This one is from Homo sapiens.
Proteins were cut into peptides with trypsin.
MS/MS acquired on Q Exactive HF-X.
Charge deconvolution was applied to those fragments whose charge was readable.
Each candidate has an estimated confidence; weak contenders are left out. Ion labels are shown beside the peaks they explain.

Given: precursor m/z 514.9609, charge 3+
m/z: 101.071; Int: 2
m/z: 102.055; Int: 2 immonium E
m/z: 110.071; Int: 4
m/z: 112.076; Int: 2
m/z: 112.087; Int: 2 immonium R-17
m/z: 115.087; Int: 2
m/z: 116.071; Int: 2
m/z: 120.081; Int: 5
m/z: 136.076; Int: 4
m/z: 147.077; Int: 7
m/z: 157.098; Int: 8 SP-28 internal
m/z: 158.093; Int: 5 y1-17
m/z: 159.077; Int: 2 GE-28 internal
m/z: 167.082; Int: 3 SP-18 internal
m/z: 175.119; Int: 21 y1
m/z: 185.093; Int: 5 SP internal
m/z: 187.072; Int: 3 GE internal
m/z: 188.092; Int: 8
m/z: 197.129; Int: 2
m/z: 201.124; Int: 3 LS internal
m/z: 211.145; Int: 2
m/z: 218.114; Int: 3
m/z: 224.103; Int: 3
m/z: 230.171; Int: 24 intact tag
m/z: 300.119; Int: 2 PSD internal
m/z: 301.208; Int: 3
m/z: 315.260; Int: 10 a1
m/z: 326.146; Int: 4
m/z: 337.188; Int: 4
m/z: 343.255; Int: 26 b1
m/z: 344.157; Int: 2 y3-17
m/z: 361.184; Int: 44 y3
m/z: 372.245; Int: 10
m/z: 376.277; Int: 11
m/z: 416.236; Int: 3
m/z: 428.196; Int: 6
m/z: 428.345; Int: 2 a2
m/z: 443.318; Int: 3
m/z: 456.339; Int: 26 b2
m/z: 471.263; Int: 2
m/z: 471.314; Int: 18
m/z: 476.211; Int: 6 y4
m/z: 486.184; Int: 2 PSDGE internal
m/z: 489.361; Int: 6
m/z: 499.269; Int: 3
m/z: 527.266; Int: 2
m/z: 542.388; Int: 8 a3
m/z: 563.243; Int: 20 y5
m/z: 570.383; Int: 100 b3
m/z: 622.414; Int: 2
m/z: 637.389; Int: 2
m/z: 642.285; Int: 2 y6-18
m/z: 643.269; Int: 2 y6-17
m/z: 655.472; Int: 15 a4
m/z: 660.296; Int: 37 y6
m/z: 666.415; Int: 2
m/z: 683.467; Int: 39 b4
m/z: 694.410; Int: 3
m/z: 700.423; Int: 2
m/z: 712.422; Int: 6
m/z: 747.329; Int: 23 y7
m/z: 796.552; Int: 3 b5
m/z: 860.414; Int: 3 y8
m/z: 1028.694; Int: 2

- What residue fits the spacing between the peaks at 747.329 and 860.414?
  The difference is 113.085, which corresponds to leucine or isoleucine (L/I), residue mass 113.084.

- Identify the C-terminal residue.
  R (arginine).

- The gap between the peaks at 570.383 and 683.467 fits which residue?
  The interval measures 113.084 and matches leucine or isoleucine (L/I), residue mass 113.084.

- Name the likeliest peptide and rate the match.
    (tmt)-ILNLLSPSDGER | 99%

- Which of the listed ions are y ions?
  y1, y3, y4, y5, y6, y7 and y8.

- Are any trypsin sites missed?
  Zero.